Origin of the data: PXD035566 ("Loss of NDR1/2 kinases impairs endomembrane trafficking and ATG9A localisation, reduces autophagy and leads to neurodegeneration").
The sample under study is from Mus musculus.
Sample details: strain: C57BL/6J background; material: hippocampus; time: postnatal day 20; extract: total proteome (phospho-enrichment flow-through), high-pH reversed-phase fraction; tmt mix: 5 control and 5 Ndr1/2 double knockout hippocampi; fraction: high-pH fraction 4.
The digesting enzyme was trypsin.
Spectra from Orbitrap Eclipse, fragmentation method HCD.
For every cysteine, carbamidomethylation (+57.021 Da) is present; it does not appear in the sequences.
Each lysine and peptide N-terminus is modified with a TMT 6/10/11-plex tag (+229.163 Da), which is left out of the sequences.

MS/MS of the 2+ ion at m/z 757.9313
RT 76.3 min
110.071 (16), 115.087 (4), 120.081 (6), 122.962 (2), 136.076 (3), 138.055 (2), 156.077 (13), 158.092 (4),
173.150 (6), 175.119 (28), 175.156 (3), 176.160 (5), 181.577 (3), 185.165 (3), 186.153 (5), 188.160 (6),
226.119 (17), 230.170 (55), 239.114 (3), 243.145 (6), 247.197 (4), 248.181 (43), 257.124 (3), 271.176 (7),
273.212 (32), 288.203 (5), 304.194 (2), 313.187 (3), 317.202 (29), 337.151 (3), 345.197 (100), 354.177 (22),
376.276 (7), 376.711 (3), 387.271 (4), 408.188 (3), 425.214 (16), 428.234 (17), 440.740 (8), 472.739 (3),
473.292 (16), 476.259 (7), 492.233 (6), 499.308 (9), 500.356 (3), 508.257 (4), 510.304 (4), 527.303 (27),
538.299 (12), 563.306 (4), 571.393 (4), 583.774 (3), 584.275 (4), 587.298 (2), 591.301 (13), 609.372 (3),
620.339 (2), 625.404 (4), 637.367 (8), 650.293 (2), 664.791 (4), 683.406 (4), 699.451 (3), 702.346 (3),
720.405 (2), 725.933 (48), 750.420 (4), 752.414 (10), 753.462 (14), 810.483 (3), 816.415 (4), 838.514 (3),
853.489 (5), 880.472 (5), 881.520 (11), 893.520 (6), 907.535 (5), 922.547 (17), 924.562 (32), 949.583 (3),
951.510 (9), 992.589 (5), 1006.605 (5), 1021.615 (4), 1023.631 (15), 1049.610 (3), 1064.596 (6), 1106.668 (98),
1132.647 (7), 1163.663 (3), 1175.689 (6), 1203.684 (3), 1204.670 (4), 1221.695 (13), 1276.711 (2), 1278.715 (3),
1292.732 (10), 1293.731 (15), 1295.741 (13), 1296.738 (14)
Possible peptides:
1. N[Deamidated]M[Oxidation]VPQQALVIR (confidence 99%)
Modifications: deamidation on N1 and oxidation on M2
Formula: C63[13C]4H116N17[15N]O19S
Calculated mass: 1513.8489 Da
Share of listed intensity explained: 57%
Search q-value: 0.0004
Measured neutral mass: 1513.848 Da
Fragment ions: [(158.092, "y1-NH3"), (175.119, "y1"), (230.170, "intact tag"), (271.176, "y2-NH3"), (288.203, "y2"), (313.187, "QAL internal"), (317.202, "a1"), (345.197, "b1"), (354.177, "PQQ internal"), (387.271, "y3"), (425.214, "PQQA internal"), (428.234, "b2-CH4SO"), (492.233, "b2"), (500.356, "y4"), (527.303, "b3-CH4SO"), (538.299, "PQQAL internal"), (563.306, "a3"), (571.393, "y5"), (591.301, "b3"), (637.367, "PQQALV internal"), (699.451, "y6"), (725.933, "prec-CH4SO++"), (752.414, "b5-CH4SO"), (810.483, "y7-NH3"), (816.415, "b5"), (880.472, "b6-CH4SO"), (907.535, "y8-NH3"), (924.562, "y8"), (951.510, "b7-CH4SO"), (1006.605, "y9-NH3"), (1023.631, "y9"), (1064.596, "b8-CH4SO"), (1106.668, "y10-CH4SO"), (1163.663, "b9-CH4SO")]